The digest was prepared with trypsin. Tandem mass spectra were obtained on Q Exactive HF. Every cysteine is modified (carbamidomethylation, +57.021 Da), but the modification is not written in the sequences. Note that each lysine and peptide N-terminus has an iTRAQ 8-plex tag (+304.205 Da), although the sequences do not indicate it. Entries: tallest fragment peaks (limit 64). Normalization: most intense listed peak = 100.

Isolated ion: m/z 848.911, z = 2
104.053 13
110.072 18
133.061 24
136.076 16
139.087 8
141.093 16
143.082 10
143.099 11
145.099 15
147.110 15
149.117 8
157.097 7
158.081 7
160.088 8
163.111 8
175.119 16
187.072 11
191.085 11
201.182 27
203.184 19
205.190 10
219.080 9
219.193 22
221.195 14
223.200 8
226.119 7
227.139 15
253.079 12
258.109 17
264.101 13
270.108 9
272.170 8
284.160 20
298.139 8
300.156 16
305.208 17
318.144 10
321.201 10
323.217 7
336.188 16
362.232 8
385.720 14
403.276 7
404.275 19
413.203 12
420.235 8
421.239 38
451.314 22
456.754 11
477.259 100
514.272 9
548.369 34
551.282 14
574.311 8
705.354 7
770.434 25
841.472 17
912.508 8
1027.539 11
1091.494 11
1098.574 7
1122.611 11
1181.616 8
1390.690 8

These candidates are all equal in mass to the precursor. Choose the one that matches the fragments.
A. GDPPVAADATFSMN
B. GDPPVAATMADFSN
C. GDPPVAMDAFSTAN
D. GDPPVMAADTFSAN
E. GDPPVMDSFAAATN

Option A: GDPPVAADATFSMN. Totals of matched b and y ions: 10 for A, 7 for B, 6 for C, 5 for D and 5 for E.

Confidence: very high, 99%
Ions assigned: M immonium at 104.053 | y1 at 133.061 | internal AAD at 258.109 | y2 at 264.101 | b1 at 362.232 | b2 at 477.259 | internal PPVAAD at 551.282 | b3 at 574.311 | b5 at 770.434 | b6 at 841.472 | b7 at 912.508 | b8 at 1027.539 | b9 at 1098.574 | b10-H2O at 1181.616